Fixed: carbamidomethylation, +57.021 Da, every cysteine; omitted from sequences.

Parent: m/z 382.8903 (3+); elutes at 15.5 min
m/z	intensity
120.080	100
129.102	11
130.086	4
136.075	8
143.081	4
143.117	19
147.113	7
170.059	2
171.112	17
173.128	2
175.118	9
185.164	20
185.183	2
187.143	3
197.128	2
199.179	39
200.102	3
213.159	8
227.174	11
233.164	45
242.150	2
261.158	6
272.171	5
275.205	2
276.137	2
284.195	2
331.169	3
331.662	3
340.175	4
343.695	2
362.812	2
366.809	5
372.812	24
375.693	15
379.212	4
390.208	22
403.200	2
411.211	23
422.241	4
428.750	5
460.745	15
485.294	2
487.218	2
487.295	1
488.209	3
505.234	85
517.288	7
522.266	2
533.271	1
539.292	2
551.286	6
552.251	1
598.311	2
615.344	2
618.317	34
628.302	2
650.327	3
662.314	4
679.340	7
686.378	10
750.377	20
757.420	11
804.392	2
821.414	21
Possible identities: {"LLVAAQEM(+15.99)KK": 0.99}
Modified residues: oxidation on M8; Error: +1.1 ppm; Cleavages seen: 9 of 9; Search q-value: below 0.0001; Taxon: Caenorhabditis elegans; Neutral mass: 1145.649 Da
Fragment annotation: 147.11 y1+, 275.21 y2+, 422.24 y3+, 551.29 y4+, 679.34 y5+, 340.18 y5++, 750.38 y6+, 375.69 y6++, 821.41 y7+, 411.21 y7++, 460.75 y8++, 517.29 y9++, 227.17 b2+, 129.10 y1-H2O+, 130.09 y1-NH3+, 533.27 y4-H2O+, 615.34 y5-CH4SO+, 662.31 y5-NH3+, 331.17 y5-H2O++, 331.66 y5-NH3++, 686.38 y6-CH4SO+, 343.70 y6-CH4SO++, 757.42 y7-CH4SO+, 804.39 y7-NH3+, 379.21 y7-CH4SO++, 199.18 a2+, 242.15 internal-VAA, 284.20 internal-LVA

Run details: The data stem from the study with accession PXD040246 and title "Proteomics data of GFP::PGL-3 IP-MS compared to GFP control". Origin (species): Caenorhabditis elegans. Recorded for this sample: material: embryos; treatment: heat stress (26 °C); extract: GFP-Trap immunoprecipitation. Protease: trypsin. Instrument = Orbitrap Exploris 480; fragmentation = HCD.